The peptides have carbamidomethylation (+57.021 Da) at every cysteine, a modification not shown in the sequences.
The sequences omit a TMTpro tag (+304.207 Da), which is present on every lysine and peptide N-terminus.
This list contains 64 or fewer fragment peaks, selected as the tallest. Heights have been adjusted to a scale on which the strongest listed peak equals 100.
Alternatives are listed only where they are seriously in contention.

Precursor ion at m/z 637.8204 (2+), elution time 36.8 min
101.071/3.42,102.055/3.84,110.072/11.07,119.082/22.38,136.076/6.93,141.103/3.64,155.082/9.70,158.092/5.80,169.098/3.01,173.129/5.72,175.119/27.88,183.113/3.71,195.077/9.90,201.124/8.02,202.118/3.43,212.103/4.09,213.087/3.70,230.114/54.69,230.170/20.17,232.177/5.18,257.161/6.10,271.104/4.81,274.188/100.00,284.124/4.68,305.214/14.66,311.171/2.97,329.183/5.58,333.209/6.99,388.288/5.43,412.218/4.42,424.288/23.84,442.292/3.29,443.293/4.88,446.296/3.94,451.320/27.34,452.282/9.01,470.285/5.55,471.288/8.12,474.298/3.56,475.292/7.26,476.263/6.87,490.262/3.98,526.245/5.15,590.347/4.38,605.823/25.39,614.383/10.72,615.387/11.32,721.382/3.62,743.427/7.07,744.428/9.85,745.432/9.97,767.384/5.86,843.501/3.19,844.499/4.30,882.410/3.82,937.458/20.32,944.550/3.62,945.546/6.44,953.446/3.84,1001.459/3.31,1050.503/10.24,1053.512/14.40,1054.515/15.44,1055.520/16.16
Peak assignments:
- imm(E), 102.055
- y1-NH3, 158.092
- y1, 175.119
- y2-NH3, 257.161
- y2, 274.188
- cleaved tag, 305.214
- a1, 424.288
- b1, 452.282
- y4, 490.262
- precursor-CH4SO^2+, 605.823
- b4-CH4SO, 721.382
- b6-CH4SO, 937.458
- b6, 1001.459
Plausible peptides:
1. FM(+15.99)GETDVR (95%)
PTMs: oxidation on M2 | Calculated mass: 1273.6297 Da | Explained intensity: 37% | Order not fixed by the main ion series: M2-E4, T5-D6

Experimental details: Organism: Arabidopsis thaliana. The study asks how autophagy contributes to acquired thermotolerance in Arabidopsis lacking the HSP70 co-chaperone FES1a. atg7 and atg7 fes1a seedlings were heat-acclimated, exposed to lethal heat stress and allowed to recover for 24 h, with unstressed seedlings as controls, in three biological replicates. Proteomes were compared by TMT quantitative proteomics. Recorded for this sample: material: seedlings; medium: MS solid medium. Protein cleavage by trypsin. Instrument: Q Exactive HF; fragmentation: HCD.